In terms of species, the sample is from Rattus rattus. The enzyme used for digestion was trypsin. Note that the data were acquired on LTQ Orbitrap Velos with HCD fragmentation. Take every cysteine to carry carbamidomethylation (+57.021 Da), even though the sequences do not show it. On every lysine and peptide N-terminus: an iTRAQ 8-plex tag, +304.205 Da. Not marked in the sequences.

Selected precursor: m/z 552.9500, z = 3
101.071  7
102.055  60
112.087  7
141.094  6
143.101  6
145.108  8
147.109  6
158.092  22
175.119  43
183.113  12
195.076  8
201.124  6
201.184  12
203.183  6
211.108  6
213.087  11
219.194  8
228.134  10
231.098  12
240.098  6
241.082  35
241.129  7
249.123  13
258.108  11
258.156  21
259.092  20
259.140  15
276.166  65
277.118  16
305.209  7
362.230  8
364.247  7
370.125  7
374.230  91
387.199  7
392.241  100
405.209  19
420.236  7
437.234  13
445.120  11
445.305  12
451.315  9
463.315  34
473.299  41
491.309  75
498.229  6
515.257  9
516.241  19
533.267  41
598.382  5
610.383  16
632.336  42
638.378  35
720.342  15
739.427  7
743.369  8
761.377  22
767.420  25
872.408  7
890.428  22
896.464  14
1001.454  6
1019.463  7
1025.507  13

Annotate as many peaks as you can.
Imm-Q 101.071, Imm-E 102.055, Imm-R-NH3 112.087, y1-NH3+ 158.092, y1+ 175.119, internal ET-H2O 213.087, internal VQ 228.134, internal ET 231.098, internal QE-H2O 240.098, internal EE-H2O 241.082, internal FE-CO 249.123, internal QE 258.108, y2-H2O+ 258.156, internal EE 259.092, y2-NH3+ 259.140, y2+ 276.166, internal FE 277.118, cleaved tag 305.209, a1+ 364.247, y3-H2O+ 387.199, b1+ 392.241, y3+ 405.209, a2+ 463.315, b2-H2O+ 473.299, b2+ 491.309, y4-H2O+ 515.257, y4-NH3+ 516.241, y4+ 533.267, a3+ 610.383, y5+ 632.336, b3+ 638.378, a4+ 739.427, y6-H2O+ 743.369, y6+ 761.377, b4+ 767.420, y7-H2O+ 872.408, y7+ 890.428, b5+ 896.464, y8-H2O+ 1001.454, y8+ 1019.463, b6+ 1025.507

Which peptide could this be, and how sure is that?
* SVFEEEVQETR: 0.99

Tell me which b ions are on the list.
b1, b2, b3, b4, b5 and b6.

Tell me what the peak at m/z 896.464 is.
The ion observed at m/z 896.464 is b5+. It represents the first 5 residues (SVFEE), charge 1+.

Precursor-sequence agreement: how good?
The calculated value is m/z 552.9509, and the resulting error is -1.7 ppm.